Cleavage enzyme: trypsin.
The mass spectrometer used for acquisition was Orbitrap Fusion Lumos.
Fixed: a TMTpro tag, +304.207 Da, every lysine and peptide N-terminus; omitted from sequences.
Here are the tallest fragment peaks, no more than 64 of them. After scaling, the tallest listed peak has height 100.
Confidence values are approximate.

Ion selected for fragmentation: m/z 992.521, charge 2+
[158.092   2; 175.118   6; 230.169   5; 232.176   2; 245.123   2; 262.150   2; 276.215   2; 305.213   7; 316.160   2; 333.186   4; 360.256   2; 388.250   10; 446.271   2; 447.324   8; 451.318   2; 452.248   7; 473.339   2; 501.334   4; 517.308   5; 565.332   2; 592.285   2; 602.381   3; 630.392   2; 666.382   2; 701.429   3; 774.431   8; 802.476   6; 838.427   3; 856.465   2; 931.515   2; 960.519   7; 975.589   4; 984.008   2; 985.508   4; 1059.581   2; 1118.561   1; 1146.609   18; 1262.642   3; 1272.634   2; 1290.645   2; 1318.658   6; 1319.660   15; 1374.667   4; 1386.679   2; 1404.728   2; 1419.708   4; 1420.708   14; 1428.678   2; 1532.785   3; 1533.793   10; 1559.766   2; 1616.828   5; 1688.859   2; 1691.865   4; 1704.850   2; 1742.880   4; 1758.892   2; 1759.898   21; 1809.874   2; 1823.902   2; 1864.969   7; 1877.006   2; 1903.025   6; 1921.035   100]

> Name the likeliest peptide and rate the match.
M[Oxidation]ITGDSQETAIAIASR (very strong, 99%)

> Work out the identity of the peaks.
y1-NH3 (158.092) | y1 (175.118) | y2-NH3 (245.123) | y2 (262.150) | cleaved tag (305.213) | y3-NH3 (316.160) | y3 (333.186) | y4 (446.271) | b1 (452.248) | b2-CH4SO (501.334) | y5 (517.308) | b2 (565.332) | b3-CH4SO (602.381) | y6 (630.392) | b3 (666.382) | y7 (701.429) | b5-CH4SO (774.431) | y8 (802.476) | b5 (838.427) | y9 (931.515) | parent-CH4SO++ (960.519) | parent-NH3++ (984.008) | y10 (1059.581) | b8-CH4SO (1118.561) | y11 (1146.609) | b10-CH4SO (1290.645) | y13 (1318.658) | y14 (1419.708) | y15 (1532.785)

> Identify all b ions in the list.
b1, b2, b3 and b5.

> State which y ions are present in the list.
y1, y2, y3, y4, y5, y6, y7, y8, y9, y10, y11, y13, y14 and y15.

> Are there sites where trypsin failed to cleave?
No site was missed.

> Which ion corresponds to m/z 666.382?
Peak m/z 666.382 -> b3: the first 3 residues (MIT), charge 1+.